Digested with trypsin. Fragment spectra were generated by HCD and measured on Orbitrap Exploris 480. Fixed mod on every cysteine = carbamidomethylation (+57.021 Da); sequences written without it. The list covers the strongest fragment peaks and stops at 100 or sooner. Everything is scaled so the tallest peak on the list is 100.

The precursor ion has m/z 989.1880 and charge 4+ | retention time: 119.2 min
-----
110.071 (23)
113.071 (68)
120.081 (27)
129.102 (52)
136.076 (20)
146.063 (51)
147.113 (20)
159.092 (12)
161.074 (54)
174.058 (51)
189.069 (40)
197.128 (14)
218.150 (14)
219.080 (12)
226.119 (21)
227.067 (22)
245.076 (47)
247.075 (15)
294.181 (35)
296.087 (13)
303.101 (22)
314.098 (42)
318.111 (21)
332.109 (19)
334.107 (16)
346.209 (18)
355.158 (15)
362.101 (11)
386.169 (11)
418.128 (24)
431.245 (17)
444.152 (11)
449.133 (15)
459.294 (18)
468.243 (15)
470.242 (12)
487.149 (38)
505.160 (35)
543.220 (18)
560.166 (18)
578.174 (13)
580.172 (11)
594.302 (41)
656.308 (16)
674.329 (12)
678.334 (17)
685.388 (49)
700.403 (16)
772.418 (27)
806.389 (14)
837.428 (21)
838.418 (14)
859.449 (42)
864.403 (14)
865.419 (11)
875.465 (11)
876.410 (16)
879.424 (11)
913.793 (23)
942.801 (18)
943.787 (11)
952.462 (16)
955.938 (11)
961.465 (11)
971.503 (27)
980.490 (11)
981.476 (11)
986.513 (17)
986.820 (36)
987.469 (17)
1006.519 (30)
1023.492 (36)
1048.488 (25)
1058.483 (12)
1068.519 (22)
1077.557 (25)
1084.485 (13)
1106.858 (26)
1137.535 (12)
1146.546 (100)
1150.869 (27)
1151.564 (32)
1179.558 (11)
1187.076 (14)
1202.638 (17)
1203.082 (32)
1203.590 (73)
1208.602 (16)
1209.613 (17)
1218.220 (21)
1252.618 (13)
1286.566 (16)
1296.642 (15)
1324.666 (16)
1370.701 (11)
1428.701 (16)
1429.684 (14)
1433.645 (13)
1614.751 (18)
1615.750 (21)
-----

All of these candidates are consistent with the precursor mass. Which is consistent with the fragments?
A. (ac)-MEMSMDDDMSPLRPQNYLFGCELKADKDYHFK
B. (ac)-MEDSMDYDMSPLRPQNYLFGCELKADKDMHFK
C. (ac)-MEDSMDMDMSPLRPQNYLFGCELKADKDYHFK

(ac)-MEDSMDMDMSPLRPQNYLFGCELKADKDYHFK, listed as C.

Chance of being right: 0.99
Marked peaks:
* 110.07 = Imm-H
* 120.08 = Imm-F
* 129.10 = y1-H2O
* 136.08 = Imm-Y
* 146.06 = a1
* 147.11 = y1
* 174.06 = b1
* 294.18 = y2
* 303.10 = b2
* 314.10 = EDS-H2O internal
* 332.11 = EDS internal
* 334.11 = DSM internal
* 362.10 = DMD internal
* 418.13 = b3
* 431.25 = y3
* 449.13 = DSMD internal
* 487.15 = b4-H2O
* 505.16 = b4
* 594.30 = y4
* 837.43 = y6
* 879.42 = y14^2
* 913.79 = y22^3
* 942.80 = y23^3
* 952.46 = y7
* 1023.49 = y8
* 1068.52 = y26^3
* 1106.86 = y27^3
* 1151.56 = y9
* 1179.56 = y29^3
* 1187.08 = y19^2
Apparently also in the isolation window: GMEGSVLPVWSAHGEGYMAFSSPELQAK, 3+, precursor 989.13. Ions: b2 189.07, y2 218.15, b3 318.11, y3 346.21, y4 459.29, y6 685.39, y7 772.42, y8 859.45, y9 1006.52, y10 1077.56, y11 1208.60, y15 1614.75